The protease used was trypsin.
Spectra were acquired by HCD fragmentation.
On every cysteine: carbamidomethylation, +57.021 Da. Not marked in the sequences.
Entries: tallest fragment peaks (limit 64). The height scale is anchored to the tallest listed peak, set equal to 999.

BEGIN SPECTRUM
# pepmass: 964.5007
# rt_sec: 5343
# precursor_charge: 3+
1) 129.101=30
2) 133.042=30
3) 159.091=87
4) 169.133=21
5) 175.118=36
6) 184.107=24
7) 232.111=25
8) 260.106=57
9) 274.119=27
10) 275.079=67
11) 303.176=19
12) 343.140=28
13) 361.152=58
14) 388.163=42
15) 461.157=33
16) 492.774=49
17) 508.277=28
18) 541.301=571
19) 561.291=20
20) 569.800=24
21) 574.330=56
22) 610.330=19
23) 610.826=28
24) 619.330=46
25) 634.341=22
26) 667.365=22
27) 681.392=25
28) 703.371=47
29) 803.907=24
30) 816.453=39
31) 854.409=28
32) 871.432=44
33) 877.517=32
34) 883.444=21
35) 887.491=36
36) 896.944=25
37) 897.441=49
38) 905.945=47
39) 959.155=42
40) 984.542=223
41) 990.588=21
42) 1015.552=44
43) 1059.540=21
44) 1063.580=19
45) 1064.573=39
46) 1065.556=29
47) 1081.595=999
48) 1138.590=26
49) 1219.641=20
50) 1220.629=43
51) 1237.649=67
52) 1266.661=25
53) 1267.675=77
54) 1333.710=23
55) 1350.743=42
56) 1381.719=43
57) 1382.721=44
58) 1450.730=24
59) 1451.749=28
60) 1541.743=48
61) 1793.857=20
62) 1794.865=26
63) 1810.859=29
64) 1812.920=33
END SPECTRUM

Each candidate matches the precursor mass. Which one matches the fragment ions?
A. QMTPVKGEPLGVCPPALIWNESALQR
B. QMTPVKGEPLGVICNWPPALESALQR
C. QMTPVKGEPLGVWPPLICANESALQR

Select B (QMTPVKGEPLGVICNWPPALESALQR).

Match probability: 0.99
Peak labels:
| m/z | ion |
|---|---|
| 133.04 | C(cam) immonium |
| 159.09 | W immonium |
| 175.12 | y1+ |
| 232.11 | a2+ |
| 260.11 | b2+ |
| 274.12 | internal IC |
| 275.08 | internal CN |
| 303.18 | y2+ |
| 343.14 | b3-H2O+ |
| 361.15 | b3+ |
| 388.16 | internal ICN |
| 461.16 | internal CNW |
| 492.77 | y9++ |
| 508.28 | internal PPALE |
| 541.30 | y10++ |
| 569.80 | b11++ |
| 574.33 | y5+ |
| 610.33 | b12-H2O++ |
| 610.83 | b12-H2O++ M+1 |
| 619.33 | b12++ |
| 634.34 | y11++ |
| 703.37 | y6+ |
| 803.91 | b15-H2O++ |
| 816.45 | y7+ |
| 854.41 | b8-NH3+ |
| 871.43 | b8+ |
| 887.49 | y8+ |
| 896.94 | b16-H2O++ |
| 897.44 | b16-NH3++ |
| 905.95 | b16++ |
| 984.54 | y9+ |
| 1064.57 | y10-NH3+ |
| 1081.60 | y10+ |
| 1138.59 | b11+ |
| 1219.64 | b12-H2O+ |
| 1220.63 | b12-NH3+ |
| 1237.65 | b12+ |
| 1267.68 | y11+ |
| 1333.71 | b13-NH3+ |
| 1350.74 | b13+ |
| 1381.72 | y12+ |
| 1382.72 | y12+ M+1 |
| 1541.74 | y13+ |
| 1793.86 | b16-NH3+ |
| 1794.87 | b16-NH3+ M+1 |